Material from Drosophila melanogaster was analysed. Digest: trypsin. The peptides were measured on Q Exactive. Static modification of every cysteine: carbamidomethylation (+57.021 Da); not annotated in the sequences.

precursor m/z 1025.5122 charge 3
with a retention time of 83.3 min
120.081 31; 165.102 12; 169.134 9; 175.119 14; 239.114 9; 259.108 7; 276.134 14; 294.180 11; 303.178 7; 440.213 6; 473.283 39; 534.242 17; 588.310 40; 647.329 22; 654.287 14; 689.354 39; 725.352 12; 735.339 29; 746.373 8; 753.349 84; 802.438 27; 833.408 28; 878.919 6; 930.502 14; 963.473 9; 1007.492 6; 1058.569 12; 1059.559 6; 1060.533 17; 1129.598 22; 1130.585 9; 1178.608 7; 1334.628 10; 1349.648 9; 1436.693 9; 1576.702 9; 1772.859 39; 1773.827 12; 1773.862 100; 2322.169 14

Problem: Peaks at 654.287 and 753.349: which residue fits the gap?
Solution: The step is 99.062; valine (V) has residue mass 99.068 and matches it.

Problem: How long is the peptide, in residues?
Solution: The peptide has 28 residues.

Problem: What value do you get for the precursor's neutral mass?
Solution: Using (m/z − 1.00728) × 3, the mass is 3073.515 Da.

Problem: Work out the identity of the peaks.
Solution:
ion	m/z
y1 +R	175.119
y2 +Q	303.178
y4 +GL	473.283
y5 +N(deam)	588.310
y6 +T	689.354
y7 +L	802.438
y8 +Q	930.502
y9 +Q	1058.569
y10 +A	1129.598
y13 +SGY	1436.693
y21	2322.169
b2 +TH	239.114
b6	654.287
b7 +V	753.349
b9 +PL	963.473
b14++	746.373
b7-H2O	735.339
immonium F	120.081

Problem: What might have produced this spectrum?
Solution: THTQDAVPLTLGQEFSGYAQQLTN(deam)GLQR [0.99]